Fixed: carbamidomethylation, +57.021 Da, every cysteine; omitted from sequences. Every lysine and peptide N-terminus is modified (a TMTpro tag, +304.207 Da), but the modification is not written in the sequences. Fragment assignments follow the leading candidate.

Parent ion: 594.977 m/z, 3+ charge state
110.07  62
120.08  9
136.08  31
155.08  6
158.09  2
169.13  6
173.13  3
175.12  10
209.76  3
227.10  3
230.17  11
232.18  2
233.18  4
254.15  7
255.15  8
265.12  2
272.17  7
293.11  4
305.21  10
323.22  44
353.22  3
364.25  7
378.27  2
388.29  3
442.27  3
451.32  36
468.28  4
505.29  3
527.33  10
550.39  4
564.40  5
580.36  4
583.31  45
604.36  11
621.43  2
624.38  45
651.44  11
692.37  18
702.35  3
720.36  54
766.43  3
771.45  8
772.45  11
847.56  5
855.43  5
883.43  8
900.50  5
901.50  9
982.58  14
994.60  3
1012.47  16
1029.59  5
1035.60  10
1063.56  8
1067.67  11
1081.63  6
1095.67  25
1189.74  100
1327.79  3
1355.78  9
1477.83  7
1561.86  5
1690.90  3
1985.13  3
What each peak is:
mz,ion
110.07,imm. H
120.08,imm. F
136.08,imm. Y
155.08,int. PG
158.09,y1-NH3
175.12,y1
254.15,int. PGV
255.15,y2-NH3
265.12,int. YE-CO
272.17,y2
293.11,int. YE
305.21,tag ion
353.22,int. PGVV
468.28,b1
527.33,y5
583.31,b2
624.38,y6
692.37,a3
702.35,b3-H2O
720.36,b3
771.45,y7
855.43,a4
883.43,b4
900.50,y8
1012.47,b5
1063.56,y9
Leading candidate: YDHYEFPGVVPR
Assignment confidence: almost certain
Runners-up: none
Formula: C78[13C]7H120N18[15N]2O22
Monoisotopic mass: 1781.9062 Da
Bonds covered: 9 of 11
Protein match: Mannosyltransferase (ALG12, A0A9F3QRJ3)
Protein's organism: Python bivittatus
Order taken from the database: G8-V10

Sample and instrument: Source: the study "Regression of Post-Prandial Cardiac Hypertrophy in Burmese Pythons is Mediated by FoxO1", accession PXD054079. The sample was taken from Python bivittatus. Experimental condition: material: heart ventricle tissue; mixed: pooled feeding timepoints (TMT multiplex). The proteins were cleaved with trypsin. Instrument: Q Exactive HF-X. Multiply charged fragments may be listed at their singly charged m/z, since the data were charge-deconvoluted.